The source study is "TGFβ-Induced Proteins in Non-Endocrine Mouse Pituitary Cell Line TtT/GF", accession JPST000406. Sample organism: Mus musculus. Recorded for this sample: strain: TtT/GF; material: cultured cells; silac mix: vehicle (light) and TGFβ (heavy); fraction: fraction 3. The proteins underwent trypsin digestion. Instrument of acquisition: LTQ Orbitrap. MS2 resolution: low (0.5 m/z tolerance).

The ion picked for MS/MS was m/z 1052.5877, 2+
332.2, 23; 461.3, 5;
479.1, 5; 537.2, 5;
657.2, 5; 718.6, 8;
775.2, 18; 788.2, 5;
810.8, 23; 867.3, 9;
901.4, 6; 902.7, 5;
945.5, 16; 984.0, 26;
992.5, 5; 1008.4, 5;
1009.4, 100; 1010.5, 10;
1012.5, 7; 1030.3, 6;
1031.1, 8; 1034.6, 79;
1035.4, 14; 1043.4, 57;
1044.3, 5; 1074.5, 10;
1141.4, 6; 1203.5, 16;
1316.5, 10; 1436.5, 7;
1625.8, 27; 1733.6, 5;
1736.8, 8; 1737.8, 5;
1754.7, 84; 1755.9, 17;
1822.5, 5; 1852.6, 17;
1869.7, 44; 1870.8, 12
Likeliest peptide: HPDEPVLLEEPVVLALAEK(+6) 99%
Molecular formula: C90[13C]6H156N22O30 | Calculated monoisotopic mass: 2103.1559 Da | Error: +2.3 ppm | Bonds covered: 9 of 18 | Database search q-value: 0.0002 | Organism: Mus musculus
Fragment assignments: y5+ = 537.2 | y9+ = 945.5 | y10+ = 1074.5 | y11+ = 1203.5 | y12+ = 1316.5 | y15+ = 1625.8 | y16+ = 1754.7 | y17+ = 1869.7 | y18++ = 984.0 | b4+ = 479.1 | b7+ = 788.2 | b8+ = 901.4 | b9+ = 1030.3 | y16-H2O+ = 1736.8 | b3-H2O+ = 332.2 | b6-H2O+ = 657.2 | b9-H2O+ = 1012.5 | b10-H2O+ = 1141.4 | b13-H2O+ = 1436.5 | b14-H2O++ = 775.2 | b15-H2O++ = 810.8 | b16-H2O+ = 1733.6 | b16-H2O++ = 867.3 | precursor-H2O++ = 1043.4 | y16+ M+1 = 1755.9 | y17+ M+1 = 1870.8